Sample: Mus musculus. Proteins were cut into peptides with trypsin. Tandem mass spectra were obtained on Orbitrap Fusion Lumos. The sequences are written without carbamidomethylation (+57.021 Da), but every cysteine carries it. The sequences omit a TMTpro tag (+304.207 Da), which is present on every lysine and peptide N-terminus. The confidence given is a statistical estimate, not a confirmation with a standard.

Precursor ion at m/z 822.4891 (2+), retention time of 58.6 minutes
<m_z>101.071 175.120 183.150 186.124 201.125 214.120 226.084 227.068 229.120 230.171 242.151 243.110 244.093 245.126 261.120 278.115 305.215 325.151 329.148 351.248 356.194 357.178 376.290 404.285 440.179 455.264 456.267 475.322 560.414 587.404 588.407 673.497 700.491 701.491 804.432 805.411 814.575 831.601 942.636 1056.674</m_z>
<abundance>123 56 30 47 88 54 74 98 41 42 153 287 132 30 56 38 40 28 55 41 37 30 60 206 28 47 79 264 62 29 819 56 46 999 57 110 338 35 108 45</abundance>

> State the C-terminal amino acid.
The residue is asparagine (N).

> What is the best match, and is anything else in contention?
VALILQNVDLQN
How sure: 99%
Other candidates: none

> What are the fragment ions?
261.120 (y2+), 404.285 (b1+), 475.322 (b2+), 588.407 (b3+), 701.491 (b4+), 814.575 (b5+), 942.636 (b6+), 1056.674 (b7+), 243.110 (y2-H2O+), 244.093 (y2-NH3+), 356.194 (y3-H2O+), 357.178 (y3-NH3+), 376.290 (a1+), 560.414 (a3+), 673.497 (a4+), 186.124 (int NV-CO), 201.125 (int DL-CO), 214.120 (int NV), 229.120 (int DL), 242.151 (int LQ), 329.148 (int NVD), 455.264 (int LQNV), 101.071 (imm(Q)), 305.215 (intact tag)